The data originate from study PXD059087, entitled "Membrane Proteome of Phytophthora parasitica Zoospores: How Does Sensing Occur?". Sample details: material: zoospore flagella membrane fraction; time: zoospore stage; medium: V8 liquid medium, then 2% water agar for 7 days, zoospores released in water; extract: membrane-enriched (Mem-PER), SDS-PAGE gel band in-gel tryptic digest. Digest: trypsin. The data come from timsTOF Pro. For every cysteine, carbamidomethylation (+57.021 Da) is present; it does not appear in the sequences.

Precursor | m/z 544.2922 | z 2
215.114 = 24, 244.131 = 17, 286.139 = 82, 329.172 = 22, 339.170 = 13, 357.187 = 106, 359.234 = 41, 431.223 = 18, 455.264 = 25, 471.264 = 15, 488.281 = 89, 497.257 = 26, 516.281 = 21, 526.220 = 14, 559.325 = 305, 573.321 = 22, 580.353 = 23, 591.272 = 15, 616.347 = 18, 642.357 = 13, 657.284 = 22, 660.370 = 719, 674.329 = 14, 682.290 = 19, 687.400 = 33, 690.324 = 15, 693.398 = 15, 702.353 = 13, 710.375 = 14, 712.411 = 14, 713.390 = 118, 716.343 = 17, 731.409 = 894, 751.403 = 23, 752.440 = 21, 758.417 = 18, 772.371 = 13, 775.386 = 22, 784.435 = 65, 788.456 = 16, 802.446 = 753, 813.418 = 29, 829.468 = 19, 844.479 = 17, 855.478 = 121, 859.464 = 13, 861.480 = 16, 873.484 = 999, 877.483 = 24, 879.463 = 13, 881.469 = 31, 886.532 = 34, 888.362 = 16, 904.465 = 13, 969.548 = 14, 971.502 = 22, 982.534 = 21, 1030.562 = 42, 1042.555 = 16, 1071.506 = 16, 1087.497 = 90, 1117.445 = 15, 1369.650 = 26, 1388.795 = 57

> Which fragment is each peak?
359.234: y(3) +ALR, 488.281: y(4) +E, 559.325: y(5) +A, 660.370: y(6) +T, 731.409: y(7) +A, 802.446: y(8) +A, 873.484: y(9) +A, 286.139: b(3) +DVA, 471.264: y(4)-NH3, 642.357: y(6)-H2O, 713.390: y(7)-H2O, 784.435: y(8)-H2O, 855.478: y(9)-H2O, 339.170: b(4)-H2O, 244.131: AAT internal

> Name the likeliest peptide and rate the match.
DVAAATAEALR
Est. probability: 99%
Close rivals: none close